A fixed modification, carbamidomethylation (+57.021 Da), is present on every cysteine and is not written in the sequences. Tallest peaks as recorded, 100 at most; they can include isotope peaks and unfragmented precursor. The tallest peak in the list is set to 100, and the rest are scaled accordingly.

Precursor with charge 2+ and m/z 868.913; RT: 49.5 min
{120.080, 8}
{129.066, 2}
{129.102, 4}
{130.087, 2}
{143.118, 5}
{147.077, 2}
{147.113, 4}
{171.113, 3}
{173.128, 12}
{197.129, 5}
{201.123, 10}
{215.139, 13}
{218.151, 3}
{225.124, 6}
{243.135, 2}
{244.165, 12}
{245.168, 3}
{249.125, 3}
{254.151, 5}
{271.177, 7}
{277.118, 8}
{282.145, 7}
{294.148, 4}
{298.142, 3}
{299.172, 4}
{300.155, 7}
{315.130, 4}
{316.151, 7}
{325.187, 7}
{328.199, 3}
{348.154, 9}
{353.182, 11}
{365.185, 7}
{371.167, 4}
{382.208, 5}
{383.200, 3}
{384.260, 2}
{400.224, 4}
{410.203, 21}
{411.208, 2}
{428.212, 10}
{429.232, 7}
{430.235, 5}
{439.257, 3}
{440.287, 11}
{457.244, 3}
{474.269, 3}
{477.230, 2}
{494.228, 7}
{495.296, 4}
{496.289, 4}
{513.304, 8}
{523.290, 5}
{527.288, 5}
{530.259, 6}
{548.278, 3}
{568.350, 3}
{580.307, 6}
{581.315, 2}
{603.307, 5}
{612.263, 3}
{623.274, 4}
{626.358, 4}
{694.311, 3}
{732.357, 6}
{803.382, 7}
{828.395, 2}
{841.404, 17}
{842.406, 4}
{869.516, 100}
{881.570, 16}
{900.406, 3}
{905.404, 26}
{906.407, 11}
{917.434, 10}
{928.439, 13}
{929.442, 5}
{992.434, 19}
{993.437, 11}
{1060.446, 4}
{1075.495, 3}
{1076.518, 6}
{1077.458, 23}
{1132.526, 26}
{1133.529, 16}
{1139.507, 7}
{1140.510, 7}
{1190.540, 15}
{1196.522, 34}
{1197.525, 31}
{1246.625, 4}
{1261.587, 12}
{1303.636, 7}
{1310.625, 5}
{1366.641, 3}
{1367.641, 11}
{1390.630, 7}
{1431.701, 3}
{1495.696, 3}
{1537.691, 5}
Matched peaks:
y1 147.113
y2 294.148
y3 365.185
y4 494.228
y5 623.274
y6 694.311
y8 905.404
y9 992.434
y10 1139.507
y11 1196.522
y13 1366.641
b2 243.135
b3 300.155
b5 428.212
y1-H2O 129.102
y1-NH3 130.087
y2-NH3 277.118
y3-NH3 348.154
y8-CH4SO 841.404
y9-CH4SO 928.439
y11-CH4SO 1132.526
b2-H2O 225.124
b3-H2O 282.145
b4-H2O 353.182
b5-H2O 410.203
b6-H2O 523.290
b7-H2O 580.307
a2 215.139
int. IGAG 299.172
int. NAE 315.130
int. PNAEEA 612.263
immonium F 120.080
b5-H2O 13C 411.208
b7-H2O 13C 581.315
y8-CH4SO 13C 842.406
y8 13C 906.407
y9-CH4SO 13C 929.442
y9 13C 993.437
y11-CH4SO 13C 1133.529
y10 13C 1140.510
y11 13C 1197.525
Candidate: EIGAGIGFSPNAEEAM[Oxidation]K
Certainty: near certain, 99%
Modified residues: oxidation on M16 | Molecular formula: C74H117N19O27S | Bonds covered: 14 of 16 | From protein: FAD-binding domain-containing protein (SMACR_07304, A0A8S8ZJW4) | Protein positions: 68-84 | Organism: Sordaria macrospora | Observed mass: 1735.811 Da

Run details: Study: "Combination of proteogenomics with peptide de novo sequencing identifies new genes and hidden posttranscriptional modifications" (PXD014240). Biological source: Sordaria macrospora. The sample: strain: R19027 (wild type); genotype: wild type; genome: PRJNA391581; material: mycelium; time: 7 days; medium: BMM liquid medium; method: trypsin digestion, pH 8. Proteolysis was carried out with trypsin.